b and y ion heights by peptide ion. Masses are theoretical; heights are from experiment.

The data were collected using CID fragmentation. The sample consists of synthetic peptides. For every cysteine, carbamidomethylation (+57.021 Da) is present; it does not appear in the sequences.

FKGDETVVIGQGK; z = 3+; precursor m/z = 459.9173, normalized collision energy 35
147.11, 38 "y1"
167.10, 10 "b3++"
195.11, 12 "y4++"
204.13, 86 "y2"
224.61, 9 "b4++"
251.65, 1029 "y5++"
276.17, 303 "b2"
301.19, 3420 "y6++"
332.19, 231 "y3"
333.19, 69 "b3"
339.66, 186 "b6++"
350.72, 479 "y7++"
389.19, 10000 "b7++"
389.21, 10000 "y4"
401.25, 98 "y8++"
438.73, 4546 "b8++"
448.22, 267 "b4"
465.77, 46 "y9++"
495.27, 6602 "b9++"
502.30, 3987 "y5"
523.78, 424 "b10++"
551.79, 46 "y11++"
577.26, 153 "b5"
587.81, 336 "b11++"
601.37, 3906 "y6"
615.84, 34 "y12++"
616.32, 41 "b12++"
678.31, 451 "b6"
700.44, 113 "y7"
777.38, 2198 "b7"
876.45, 928 "b8"

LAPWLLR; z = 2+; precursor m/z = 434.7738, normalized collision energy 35
175.12, 46 "y1"
185.13, 620 "b2"
282.18, 21 "b3"
288.20, 88 "y2"
342.71, 10000 "y5++"
378.23, 125 "y6++"
401.29, 114 "y3"
468.26, 30 "b4"
581.34, 79 "b5"
587.37, 103 "y4"
684.42, 1973 "y5"
694.43, 63 "b6"
755.46, 25 "y6"

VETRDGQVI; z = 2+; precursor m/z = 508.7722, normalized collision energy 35
229.12, 1604 "b2"
231.17, 1809 "y2"
243.64, 6 "b4++"
301.15, 178 "b5++"
330.17, 194 "b3"
344.19, 15 "y6++"
359.23, 141 "y3"
393.69, 2080 "b7++"
416.25, 502 "y4"
443.22, 10000 "b8++"
459.24, 282 "y8++"
486.27, 1469 "b4"
531.28, 223 "y5"
601.29, 438 "b5"
658.32, 405 "b6"
687.38, 539 "y6"
786.37, 5659 "b7"
788.43, 3853 "y7"
885.44, 2832 "b8"
917.47, 195 "y8"

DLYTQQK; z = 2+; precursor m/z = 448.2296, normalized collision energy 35
147.11, 130 "y1"
229.12, 3743 "b2"
252.64, 9 "y4++"
275.17, 291 "y2"
334.17, 897 "y5++"
390.72, 178 "y6++"
392.18, 1510 "b3"
403.23, 488 "y3"
493.23, 363 "b4"
504.28, 3306 "y4"
621.29, 286 "b5"
667.34, 10000 "y5"
749.35, 279 "b6"
780.43, 2 "y6"

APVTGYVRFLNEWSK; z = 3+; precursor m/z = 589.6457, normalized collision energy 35
169.10, 149 "b2"
234.14, 41 "y2"
268.17, 434 "b3"
275.14, 6 "y4++"
332.16, 20 "y5++"
369.21, 292 "b4"
420.22, 112 "y3"
422.74, 180 "b8++"
426.23, 92 "b5"
462.23, 60 "y7++"
540.29, 174 "y8++"
549.27, 93 "y4"
552.81, 248 "b10++"
609.84, 12 "b11++"
663.31, 92 "y5"
671.35, 552 "y10++"
674.36, 162 "b12++"
688.37, 30 "b7"
699.86, 2906 "y11++"
750.39, 10000 "y12++"
767.40, 62 "b13++"
776.39, 78 "y6"
799.92, 9782 "y13++"
810.91, 55 "b14++"
844.47, 5 "b8"
848.45, 1215 "y14++"
923.46, 43 "y7"
991.54, 15 "b9"
1104.62, 11 "b10"
1178.63, 19 "y9"
1347.71, 9 "b12"

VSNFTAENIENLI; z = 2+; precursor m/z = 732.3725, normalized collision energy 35
245.19, 518 "y2"
301.15, 245 "b3"
359.23, 868 "y3"
448.22, 1247 "b4"
488.27, 3030 "y4"
549.27, 1087 "b5"
601.36, 10000 "y5"
620.30, 2212 "b6"
715.40, 9605 "y6"
749.35, 1590 "b7"
844.44, 3178 "y7"
863.39, 1430 "b8"
915.48, 1939 "y8"
976.47, 3782 "b9"
1016.53, 2359 "y9"
1105.52, 2744 "b10"
1163.59, 308 "y10"
1219.56, 5513 "b11"
1332.64, 1258 "b12"

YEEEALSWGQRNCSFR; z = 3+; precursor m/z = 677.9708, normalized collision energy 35
205.11, 18 "y3++"
285.13, 7 "y4++"
293.11, 3616 "b2"
322.19, 40 "y2"
342.15, 33 "y5++"
409.22, 179 "y3"
420.20, 455 "y6++"
422.16, 1066 "b3"
484.23, 697 "y7++"
512.74, 3171 "y8++"
551.20, 1096 "b4"
569.25, 307 "y4"
605.78, 2277 "y9++"
622.24, 1144 "b5"
649.30, 10000 "y10++"
683.29, 103 "y5"
705.84, 7549 "y11++"
735.32, 1201 "b6"
741.36, 7690 "y12++"
805.88, 8335 "y13++"
812.35, 87 "b13++"
822.35, 484 "b7"
839.39, 102 "y6"
855.86, 82 "b14++"
934.92, 3586 "y15++"
967.45, 36 "y7"
1008.43, 275 "b8"
1024.47, 18 "y8"
1065.45, 116 "b9"
1193.51, 71 "b10"
1210.55, 34 "y9"